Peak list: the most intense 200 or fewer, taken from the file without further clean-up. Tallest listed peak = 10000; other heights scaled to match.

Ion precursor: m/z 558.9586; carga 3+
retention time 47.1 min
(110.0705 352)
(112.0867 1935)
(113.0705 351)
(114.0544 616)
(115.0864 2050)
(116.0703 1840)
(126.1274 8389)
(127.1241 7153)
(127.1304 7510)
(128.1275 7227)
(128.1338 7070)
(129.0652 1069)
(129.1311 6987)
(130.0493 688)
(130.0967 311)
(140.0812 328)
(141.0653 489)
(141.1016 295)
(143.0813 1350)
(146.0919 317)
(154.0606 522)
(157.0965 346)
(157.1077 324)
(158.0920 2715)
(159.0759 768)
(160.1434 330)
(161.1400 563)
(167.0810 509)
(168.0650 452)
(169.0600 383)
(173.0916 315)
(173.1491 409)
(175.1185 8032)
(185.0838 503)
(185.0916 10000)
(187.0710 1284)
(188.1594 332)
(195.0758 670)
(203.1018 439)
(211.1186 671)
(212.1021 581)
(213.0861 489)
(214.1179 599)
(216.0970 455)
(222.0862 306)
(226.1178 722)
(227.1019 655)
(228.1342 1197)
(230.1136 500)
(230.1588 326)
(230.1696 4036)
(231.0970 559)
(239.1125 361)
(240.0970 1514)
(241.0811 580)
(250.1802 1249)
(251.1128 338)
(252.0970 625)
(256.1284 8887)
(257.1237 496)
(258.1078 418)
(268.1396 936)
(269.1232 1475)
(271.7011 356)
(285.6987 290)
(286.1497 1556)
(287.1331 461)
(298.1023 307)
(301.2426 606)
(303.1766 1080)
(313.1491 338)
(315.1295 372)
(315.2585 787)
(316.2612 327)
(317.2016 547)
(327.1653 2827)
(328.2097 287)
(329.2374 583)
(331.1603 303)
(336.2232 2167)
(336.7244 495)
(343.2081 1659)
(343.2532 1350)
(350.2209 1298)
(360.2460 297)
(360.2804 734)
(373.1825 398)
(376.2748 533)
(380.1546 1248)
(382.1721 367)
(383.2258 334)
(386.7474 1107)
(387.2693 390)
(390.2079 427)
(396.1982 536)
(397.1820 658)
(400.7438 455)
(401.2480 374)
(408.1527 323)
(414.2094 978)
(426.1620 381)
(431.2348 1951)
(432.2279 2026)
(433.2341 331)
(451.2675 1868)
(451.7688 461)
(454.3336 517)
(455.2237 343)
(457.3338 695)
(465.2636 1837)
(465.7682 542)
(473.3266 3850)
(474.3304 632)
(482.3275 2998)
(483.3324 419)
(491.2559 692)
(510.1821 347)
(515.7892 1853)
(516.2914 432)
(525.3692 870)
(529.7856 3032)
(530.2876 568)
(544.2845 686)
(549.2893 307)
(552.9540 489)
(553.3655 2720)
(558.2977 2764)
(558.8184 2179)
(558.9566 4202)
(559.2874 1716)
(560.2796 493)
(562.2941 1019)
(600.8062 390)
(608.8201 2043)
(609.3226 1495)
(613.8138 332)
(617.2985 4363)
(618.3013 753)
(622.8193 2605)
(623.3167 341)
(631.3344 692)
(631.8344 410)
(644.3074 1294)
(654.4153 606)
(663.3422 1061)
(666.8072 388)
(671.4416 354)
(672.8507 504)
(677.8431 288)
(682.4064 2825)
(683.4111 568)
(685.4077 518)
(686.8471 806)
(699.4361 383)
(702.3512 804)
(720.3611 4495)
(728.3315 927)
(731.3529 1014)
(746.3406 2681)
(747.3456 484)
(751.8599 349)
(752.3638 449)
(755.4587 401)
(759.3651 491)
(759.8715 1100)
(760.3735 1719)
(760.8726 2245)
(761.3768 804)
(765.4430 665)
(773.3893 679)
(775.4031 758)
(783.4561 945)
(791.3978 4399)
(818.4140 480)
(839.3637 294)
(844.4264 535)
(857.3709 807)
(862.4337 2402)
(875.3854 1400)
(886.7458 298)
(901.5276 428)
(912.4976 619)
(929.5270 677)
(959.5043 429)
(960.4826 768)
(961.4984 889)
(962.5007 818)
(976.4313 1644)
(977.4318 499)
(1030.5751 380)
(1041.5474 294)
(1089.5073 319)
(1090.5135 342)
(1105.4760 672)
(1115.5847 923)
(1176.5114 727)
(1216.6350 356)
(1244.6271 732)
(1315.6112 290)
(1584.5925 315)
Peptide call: [TMT6plex]-LRAETEQ[Deamidated]GEQQR [99%]
Chemical formula: C65[13C]4H116N21[15N]O26
Precursor error: +0.2 ppm
Backbone bonds with an ion: 11 of 11
Protein: Plectin (PLEC, Q15149)
Position in protein: 1855-1866
Organism: Homo sapiens
Measured neutral mass: 1673.854 Da
Labelled peaks: immonium R-NH3 (112.0867), reporter (126.1274), reporter (127.1241), reporter (127.1304), reporter (128.1275), reporter (128.1338), reporter (129.1311), y1-H2O (157.1077), y1-NH3 (158.0920), y1 (175.1185), cleaved tag (230.1696), b2²⁺ (250.1802), b3²⁺ (285.6987), y2-NH3 (286.1497), y2 (303.1766), internal GEQ (315.1295), a1 (315.2585), a1 isotope (316.2612), b1 (343.2532), b4²⁺ (350.2209), b5²⁺ (400.7438), b5²⁺ isotope (401.2480), y3-NH3 (414.2094), y3 (431.2348), b6²⁺ (465.2636), b6²⁺ isotope (465.7682), b2-NH3 (482.3275), b2-NH3 isotope (483.3324), b7²⁺ (529.7856), b7²⁺ isotope (530.2876), b8-H2O²⁺ (549.2893), precursor-H2O³⁺ (552.9540), b3-NH3 (553.3655), precursor³⁺ (558.9566), precursor³⁺ isotope (559.2874), b9-H2O²⁺ (613.8138), y5 (617.2985), y5 isotope (618.3013), b9²⁺ (622.8193), b9²⁺ isotope (623.3167), y11²⁺ (666.8072), a4 (671.4416), b10-H2O²⁺ (677.8431), b4-NH3 (682.4064), b4-NH3 isotope (683.4111), b10²⁺ (686.8471), b4 (699.4361), y6-H2O (728.3315), y6 (746.3406), y6 isotope (747.3456), b5-NH3 (783.4561), y7-H2O (857.3709), y7 (875.3854), a6 (901.5276), b6-NH3 (912.4976), b6 (929.5270), y8 (976.4313), y8 isotope (977.4318), b7-NH3 (1041.5474), y9 (1105.4760), b8 (1115.5847), y10 (1176.5114), a9 (1216.6350), b9 (1244.6271)

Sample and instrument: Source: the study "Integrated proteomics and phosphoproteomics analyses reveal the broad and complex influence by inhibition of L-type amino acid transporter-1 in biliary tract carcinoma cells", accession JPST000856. Species sampled: Homo sapiens. Conditions of this sample: strain: HuCCT1; material: biliary tract cancer cells; extract: whole proteome. The digesting enzyme was trypsin. The experiment used Q Exactive as its mass spectrometer.